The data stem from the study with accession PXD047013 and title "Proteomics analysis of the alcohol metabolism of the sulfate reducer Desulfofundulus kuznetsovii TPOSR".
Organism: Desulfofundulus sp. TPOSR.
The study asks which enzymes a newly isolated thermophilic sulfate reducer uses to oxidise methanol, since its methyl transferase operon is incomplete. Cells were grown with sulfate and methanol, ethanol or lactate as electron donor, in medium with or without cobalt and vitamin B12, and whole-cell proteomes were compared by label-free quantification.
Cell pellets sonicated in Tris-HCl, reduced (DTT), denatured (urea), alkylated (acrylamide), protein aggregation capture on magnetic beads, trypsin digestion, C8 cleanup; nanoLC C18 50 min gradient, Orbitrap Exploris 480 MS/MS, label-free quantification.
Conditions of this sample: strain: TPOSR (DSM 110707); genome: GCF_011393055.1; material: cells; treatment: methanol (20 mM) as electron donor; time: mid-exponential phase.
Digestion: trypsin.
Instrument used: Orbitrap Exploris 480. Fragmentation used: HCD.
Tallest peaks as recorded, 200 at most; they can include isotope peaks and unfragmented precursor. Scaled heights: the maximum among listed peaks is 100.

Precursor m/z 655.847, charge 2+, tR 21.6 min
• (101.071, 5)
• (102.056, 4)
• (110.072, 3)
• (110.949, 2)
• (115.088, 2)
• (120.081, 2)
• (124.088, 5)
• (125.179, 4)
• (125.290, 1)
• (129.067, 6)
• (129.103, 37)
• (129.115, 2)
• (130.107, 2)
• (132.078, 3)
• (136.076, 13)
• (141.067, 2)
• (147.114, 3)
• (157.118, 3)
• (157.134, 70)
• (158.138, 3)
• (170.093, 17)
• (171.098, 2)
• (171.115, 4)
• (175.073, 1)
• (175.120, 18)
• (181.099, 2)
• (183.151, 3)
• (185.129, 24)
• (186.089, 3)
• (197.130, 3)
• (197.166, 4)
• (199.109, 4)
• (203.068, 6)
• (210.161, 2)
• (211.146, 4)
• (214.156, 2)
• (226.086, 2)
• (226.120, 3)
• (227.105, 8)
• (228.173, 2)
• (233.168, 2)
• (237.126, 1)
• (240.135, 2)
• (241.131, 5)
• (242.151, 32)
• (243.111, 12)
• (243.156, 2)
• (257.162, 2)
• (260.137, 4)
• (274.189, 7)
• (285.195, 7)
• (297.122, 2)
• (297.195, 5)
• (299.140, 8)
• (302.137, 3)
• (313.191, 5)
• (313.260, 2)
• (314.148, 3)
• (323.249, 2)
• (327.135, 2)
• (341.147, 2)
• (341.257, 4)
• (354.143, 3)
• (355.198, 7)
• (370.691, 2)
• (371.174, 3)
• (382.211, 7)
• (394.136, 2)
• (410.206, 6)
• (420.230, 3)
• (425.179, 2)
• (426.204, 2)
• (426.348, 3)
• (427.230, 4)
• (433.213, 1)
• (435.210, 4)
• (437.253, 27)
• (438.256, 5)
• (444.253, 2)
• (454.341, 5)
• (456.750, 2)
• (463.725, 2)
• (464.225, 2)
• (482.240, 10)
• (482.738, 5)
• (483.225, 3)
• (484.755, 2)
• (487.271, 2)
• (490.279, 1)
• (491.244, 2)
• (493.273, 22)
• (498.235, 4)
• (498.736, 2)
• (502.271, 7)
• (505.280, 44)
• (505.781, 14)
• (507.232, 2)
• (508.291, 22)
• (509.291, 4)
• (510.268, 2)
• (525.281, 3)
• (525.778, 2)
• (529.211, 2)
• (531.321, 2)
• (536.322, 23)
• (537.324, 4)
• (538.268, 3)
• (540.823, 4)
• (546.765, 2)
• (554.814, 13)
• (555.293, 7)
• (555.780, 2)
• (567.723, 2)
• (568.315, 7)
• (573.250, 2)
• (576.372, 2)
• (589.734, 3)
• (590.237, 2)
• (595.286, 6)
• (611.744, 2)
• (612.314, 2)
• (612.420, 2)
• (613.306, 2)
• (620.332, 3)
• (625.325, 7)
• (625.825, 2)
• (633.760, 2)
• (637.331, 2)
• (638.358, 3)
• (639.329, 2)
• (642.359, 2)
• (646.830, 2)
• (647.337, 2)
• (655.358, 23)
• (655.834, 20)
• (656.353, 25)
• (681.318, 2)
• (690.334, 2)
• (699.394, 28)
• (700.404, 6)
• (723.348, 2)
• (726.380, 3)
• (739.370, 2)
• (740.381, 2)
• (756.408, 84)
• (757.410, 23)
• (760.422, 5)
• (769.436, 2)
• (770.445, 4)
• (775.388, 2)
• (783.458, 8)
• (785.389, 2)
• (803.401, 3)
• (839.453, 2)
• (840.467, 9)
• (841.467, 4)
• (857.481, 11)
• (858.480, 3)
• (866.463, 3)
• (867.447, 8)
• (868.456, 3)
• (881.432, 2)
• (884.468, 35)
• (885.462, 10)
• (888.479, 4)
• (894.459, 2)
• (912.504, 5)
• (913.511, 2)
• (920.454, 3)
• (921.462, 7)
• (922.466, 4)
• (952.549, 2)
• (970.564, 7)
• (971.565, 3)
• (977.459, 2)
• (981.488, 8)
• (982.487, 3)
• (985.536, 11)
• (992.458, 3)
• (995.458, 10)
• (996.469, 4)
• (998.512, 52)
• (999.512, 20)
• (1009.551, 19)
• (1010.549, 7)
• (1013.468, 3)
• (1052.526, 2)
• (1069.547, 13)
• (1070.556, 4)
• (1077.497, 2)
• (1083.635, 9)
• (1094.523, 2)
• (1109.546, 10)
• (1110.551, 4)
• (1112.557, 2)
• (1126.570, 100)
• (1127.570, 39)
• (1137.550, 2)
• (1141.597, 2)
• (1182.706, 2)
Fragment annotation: 1126.570 -> y10; 756.408 -> y6; 157.134 -> a2; 998.512 -> y8; 1127.570 -> y10 isotope; 884.468 -> y7; 242.151 -> b3; 437.253 -> y3; 185.129 -> b2; 536.322 -> y4; 757.410 -> y6 isotope; 999.512 -> y8 isotope; 175.120 -> y1; 136.076 -> imm. Y; 1069.547 -> y9; 243.111 -> NQ internal; 1109.546 -> y10-NH3; 981.488 -> y8-NH3; 867.447 -> y7-NH3; 285.195 -> a4; 274.189 -> y2; 555.293 -> b6; 595.286 -> b7-NH3; 129.067 -> GA internal; 410.206 -> b5-NH3; 101.071 -> imm. Q; 313.191 -> b4; 438.256 -> y3 isotope; 171.115 -> IG internal; 427.230 -> b5; 537.324 -> y4 isotope; 1070.556 -> y9 isotope; 1110.551 -> y10-NH3 isotope; 538.268 -> b6-NH3; 314.148 -> ANQ internal; 982.487 -> y8-NH3 isotope; 158.138 -> a2 isotope; 186.089 -> AN internal; 620.332 -> y11++; 420.230 -> y3-NH3; 868.456 -> y7-NH3 isotope; 483.225 -> GYVY internal; 612.314 -> b7; 129.115 -> imm. R; 1052.526 -> y9-NH3; 491.244 -> y8-NH3++; 243.156 -> b3 isotope; 214.156 -> a3; 257.162 -> y2-NH3; 426.204 -> YVY internal
Suggested sequence: AIGANQGYVYVR (confidence 0.99)
Modified residues: none
Formula: C59H91N17O17
Theoretical neutral mass: 1309.6779 Da
Explained intensity: 49%
Bonds covered: 11 of 11
Protein match: NAD(P)-dependent iron-only hydrogenase diaphorase component flavoprotein (SAMN02745219_01251, A0A1M6EML6)
Protein positions: 226-237
Observed mass: 1309.679 Da
Specificity: one end was not made by the enzyme